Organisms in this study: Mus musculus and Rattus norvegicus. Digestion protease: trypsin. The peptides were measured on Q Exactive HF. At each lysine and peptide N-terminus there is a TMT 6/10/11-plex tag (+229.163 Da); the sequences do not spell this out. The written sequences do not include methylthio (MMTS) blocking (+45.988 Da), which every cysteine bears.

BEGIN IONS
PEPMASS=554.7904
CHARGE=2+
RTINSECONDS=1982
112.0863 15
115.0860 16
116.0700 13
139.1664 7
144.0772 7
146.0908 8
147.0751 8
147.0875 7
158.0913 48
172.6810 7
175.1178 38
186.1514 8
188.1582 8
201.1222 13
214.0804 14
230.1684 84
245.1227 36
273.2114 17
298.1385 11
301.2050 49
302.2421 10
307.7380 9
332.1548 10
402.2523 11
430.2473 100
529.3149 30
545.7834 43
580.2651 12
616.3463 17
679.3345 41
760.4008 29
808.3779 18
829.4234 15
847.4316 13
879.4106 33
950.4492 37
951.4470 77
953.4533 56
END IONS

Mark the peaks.
175.1178 y1 +R; 580.2651 y6; 679.3345 y7 +V; 808.3779 y8 +E; 301.2050 b1 +A; 430.2473 b2 +E; 529.3149 b3 +V; 616.3463 b4 +S; 760.4008 b6 +SG; 847.4316 b7 +S; 158.0913 y1-NH3; 245.1227 y2-NH3; 332.1548 y3-NH3; 829.4234 b7-H2O; 273.2114 a1; 402.2523 a2; 545.7834 precursor-H2O 2+; 112.0863 imm R-NH3; 230.1684 cleaved tag

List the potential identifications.
1. AEVSSGSSR - near certain, 99%

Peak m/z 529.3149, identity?
The ion observed at m/z 529.3149 is b3. It represents the first 3 residues (AEV), charge 1+.

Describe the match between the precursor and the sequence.
Theory gives m/z 554.7934; the error is then -5.5 ppm.

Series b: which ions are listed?
b1, b2, b3, b4, b6 and b7.